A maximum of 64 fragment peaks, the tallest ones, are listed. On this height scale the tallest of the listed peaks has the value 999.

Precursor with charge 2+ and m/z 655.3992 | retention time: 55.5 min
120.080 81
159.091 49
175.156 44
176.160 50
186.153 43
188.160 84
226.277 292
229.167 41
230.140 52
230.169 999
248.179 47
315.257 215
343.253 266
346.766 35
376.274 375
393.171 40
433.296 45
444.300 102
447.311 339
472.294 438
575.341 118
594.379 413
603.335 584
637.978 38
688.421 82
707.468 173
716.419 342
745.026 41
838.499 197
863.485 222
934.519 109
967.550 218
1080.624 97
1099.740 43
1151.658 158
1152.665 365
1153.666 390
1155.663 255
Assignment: [TMT6plex]-LEMIFAK[TMT6plex]
Confidence: 0.99
Modified residues: a TMT 6/10/11-plex tag on the N-terminus and a TMT 6/10/11-plex tag on K7
Molecular formula: C56[13C]8H106N10[15N]2O14S
Taxon: Homo sapiens
Precursor neutral mass: 1308.784 Da
Order not fixed by the main ion series: none
Fragment matches:
230.169 whole tag
603.335 b3
472.294 b2
594.379 y3
376.274 y1
716.419 b4
447.311 y2
343.253 b1
863.485 b5
967.550 y6
315.257 a1
838.499 y5
707.468 y4
575.341 a3
934.519 b6
444.300 a2
688.421 a4
120.080 immonium F

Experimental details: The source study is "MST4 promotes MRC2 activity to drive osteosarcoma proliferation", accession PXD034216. The sample material stems from Homo sapiens. Conditions of this sample: strain: SaOS-2; material: osteosarcoma cells; tmt mix: MST4 overexpression and empty vector control, three replicates each. Enzyme used for proteolysis: trypsin. Fragment spectra were generated by HCD and measured on Orbitrap Fusion.